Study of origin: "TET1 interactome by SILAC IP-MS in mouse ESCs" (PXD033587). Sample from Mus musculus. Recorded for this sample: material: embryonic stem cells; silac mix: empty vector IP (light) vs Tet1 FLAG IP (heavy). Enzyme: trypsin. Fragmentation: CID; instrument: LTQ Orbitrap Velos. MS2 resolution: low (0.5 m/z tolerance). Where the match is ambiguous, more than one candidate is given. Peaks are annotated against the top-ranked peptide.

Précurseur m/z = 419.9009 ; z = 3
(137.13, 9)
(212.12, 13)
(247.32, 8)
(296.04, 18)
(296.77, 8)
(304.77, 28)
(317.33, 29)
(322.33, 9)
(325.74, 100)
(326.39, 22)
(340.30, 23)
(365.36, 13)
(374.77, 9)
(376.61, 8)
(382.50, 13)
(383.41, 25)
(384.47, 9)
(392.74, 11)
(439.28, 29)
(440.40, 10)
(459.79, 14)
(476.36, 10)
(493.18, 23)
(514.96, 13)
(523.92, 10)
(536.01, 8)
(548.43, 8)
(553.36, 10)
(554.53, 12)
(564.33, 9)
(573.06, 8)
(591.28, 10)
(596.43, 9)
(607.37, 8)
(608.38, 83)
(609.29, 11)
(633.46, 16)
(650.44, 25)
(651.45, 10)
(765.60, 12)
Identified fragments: 212.12 = y2 +GK(+8.01) | 340.30 = y3 +Q | 439.28 = y4 +V | 553.36 = y5 +N | 650.44 = y6 +P | 325.74 = y6^2 | 765.60 = y7 +D | 383.41 = y7^2 | 365.36 = b3 +K(+8.01)DL | 493.18 = b4 +Q | 247.32 = b4^2 | 608.38 = b5 +D | 304.77 = b5^2 | 459.79 = b8^2 +PNV | 523.92 = b9^2 +Q | 137.13 = y1-18 | 322.33 = y3-18 | 476.36 = b4-17 | 514.96 = b9-18^2 | 440.40 = y4+i | 609.29 = b5+i | 651.45 = y6+i
Best hit: K(+8.01)DLQDPNVQGK(+8.01)
Probability: 0.99
Could also be: none in contention
Mods: a heavy SILAC label on K1 and a heavy SILAC label on K11; Elemental formula: C40[13C]12H88N12[15N]4O19; Monoisotopic mass: 1256.6696 Da; Precursor error: +9.0 ppm; Protein match: Methylcytosine dioxygenase TET1 (Tet1, Q3URK3); Position in protein: 922-932; Protein's organism: Mus musculus; Neutral mass: 1256.681 Da